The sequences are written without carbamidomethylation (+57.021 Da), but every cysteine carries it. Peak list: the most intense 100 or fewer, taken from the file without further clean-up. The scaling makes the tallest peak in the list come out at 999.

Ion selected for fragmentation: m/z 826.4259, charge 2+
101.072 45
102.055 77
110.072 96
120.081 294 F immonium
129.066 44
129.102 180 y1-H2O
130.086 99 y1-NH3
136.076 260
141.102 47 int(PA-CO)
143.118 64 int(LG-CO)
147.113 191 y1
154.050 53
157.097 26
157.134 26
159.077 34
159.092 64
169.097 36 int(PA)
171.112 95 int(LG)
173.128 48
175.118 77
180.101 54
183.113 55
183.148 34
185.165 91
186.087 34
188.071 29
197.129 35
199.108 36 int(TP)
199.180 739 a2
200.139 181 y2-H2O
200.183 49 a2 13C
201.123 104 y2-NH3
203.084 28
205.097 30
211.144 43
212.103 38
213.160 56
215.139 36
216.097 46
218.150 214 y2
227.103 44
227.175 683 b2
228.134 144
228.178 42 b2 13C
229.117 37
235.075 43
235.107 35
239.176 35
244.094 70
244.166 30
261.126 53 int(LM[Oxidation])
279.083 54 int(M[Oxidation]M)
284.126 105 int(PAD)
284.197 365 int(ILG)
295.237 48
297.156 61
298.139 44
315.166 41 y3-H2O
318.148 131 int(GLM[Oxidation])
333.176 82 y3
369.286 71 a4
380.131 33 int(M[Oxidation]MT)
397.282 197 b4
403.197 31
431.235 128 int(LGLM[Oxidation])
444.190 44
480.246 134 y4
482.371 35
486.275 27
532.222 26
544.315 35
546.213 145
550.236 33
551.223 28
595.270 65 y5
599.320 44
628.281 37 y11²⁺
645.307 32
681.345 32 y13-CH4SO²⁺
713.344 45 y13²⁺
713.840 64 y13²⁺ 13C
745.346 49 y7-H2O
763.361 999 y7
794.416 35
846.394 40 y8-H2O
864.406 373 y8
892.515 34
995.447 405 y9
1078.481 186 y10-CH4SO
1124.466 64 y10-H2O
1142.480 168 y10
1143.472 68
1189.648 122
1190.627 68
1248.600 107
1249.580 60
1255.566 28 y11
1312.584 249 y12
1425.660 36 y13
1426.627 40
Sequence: LILGLM[Oxidation]MTPADFDAK [0.99]
PTMs: oxidation on M6
Formula: C74H122N16O22S2
Theoretical neutral mass: 1650.8361 Da
Precursor error: +0.7 ppm
Share of listed intensity explained: 70%
Backbone bonds with an ion: 12 of 14
Residues the ladder does not order: P9-A10

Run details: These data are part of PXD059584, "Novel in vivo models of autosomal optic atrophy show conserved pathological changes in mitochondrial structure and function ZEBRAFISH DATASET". organism=Danio rerio. Sample conditions: material: larval heads. Proteins were cut into peptides with trypsin. Source instrument: Q Exactive. Fragments with a clear isotope pattern were recalculated as singly charged ions.